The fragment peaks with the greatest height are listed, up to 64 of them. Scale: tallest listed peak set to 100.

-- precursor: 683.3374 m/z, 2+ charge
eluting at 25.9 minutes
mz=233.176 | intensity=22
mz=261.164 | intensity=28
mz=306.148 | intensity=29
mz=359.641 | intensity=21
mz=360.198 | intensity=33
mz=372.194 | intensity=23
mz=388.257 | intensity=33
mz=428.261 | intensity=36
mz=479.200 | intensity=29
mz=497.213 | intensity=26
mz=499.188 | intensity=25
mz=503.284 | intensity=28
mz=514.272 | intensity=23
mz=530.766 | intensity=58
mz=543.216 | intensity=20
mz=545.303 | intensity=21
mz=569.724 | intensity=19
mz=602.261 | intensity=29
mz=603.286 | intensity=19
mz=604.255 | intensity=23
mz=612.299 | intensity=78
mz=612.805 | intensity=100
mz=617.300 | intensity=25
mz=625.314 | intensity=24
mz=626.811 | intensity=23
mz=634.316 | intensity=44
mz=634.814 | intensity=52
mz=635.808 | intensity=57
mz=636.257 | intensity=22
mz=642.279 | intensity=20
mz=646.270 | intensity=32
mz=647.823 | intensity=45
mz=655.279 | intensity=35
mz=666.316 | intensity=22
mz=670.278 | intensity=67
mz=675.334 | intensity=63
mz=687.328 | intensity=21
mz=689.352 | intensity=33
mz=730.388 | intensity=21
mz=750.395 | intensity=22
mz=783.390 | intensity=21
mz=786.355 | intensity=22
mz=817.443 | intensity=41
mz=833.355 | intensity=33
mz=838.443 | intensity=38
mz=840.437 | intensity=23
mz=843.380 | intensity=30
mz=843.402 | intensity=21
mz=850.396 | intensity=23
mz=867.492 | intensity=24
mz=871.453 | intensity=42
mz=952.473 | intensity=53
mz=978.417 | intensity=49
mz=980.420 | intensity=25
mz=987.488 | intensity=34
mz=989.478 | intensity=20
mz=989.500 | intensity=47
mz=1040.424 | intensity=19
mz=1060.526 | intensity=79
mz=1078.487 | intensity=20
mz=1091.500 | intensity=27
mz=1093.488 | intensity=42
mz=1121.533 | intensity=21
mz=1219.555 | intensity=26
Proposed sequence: AAYAGDKADDIQK
Confidence: 99%
Molecular formula: C58H92N16O22
Monoisotopic mass: 1364.6572 Da
Intensity explained: 33%
Source protein: Spectrin beta chain, non-erythrocytic 1 (SPTBN1, Q01082)
Organism: Homo sapiens
Neutral mass: 1364.660 Da
Termini: one end was not made by the enzyme
Peak identities: b3+ at 306.148 | y3+ at 388.257 | y4+ at 503.284 | y10++ at 530.766 | y11-H2O++ at 603.286 | y11++ at 612.299 | y11++ isotope at 612.805 | y12++ at 647.823 | y6+ at 689.352 | y7+ at 817.443 | b10+ at 978.417 | y9+ at 989.500 | y10+ at 1060.526 | b11+ at 1091.500 | b12+ at 1219.555

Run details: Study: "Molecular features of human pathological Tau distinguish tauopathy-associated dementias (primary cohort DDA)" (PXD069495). This one is from Homo sapiens. The sample: material: cerebral cortex; clinical group: chronic traumatic encephalopathy; extract: sarkosyl-insoluble fraction. Proteins were subjected to digestion with trypsin. The instrument used was timsTOF Pro.